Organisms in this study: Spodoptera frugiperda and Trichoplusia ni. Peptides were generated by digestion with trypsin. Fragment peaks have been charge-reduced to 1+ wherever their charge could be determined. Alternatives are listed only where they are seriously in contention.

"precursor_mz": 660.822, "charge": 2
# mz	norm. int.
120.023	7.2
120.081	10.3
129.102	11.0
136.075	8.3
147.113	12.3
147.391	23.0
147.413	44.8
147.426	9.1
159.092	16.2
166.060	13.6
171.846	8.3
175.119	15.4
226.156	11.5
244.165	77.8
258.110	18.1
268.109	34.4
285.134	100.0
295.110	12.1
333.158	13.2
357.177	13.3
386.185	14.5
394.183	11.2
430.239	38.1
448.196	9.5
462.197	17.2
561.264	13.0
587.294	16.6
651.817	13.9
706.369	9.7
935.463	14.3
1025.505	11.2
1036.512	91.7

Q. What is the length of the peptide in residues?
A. Length: 10 residues.

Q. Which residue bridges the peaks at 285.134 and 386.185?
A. A difference of 101.051 is observed; it matches threonine (T), residue mass 101.048.

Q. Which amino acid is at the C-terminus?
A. Lysine, symbol K.

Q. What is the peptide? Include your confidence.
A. FHTTQFEWPK
Posterior probability: 99%

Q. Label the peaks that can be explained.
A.
ion	m/z
imm F	120.081
y1-H2O	129.102
y1	147.113
imm W	159.092
y2-H2O	226.156
y2	244.165
b2	285.134
b3	386.185
y3	430.239
y9^2	587.294
prec-H2O^2	651.817
y7	935.463
y8	1036.512

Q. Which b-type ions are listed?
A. b2 and b3.

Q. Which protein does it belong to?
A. Ribosome quality control complex subunit NEMF homolog (LOC118275399, A0A9R0DDC7, Spodoptera frugiperda), residues 57 to 66 (other genes whose proteins hold it: 2).

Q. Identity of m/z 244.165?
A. The ion y2 gives the peak at m/z 244.165; it corresponds to the last 2 residues (PK), charge 1+.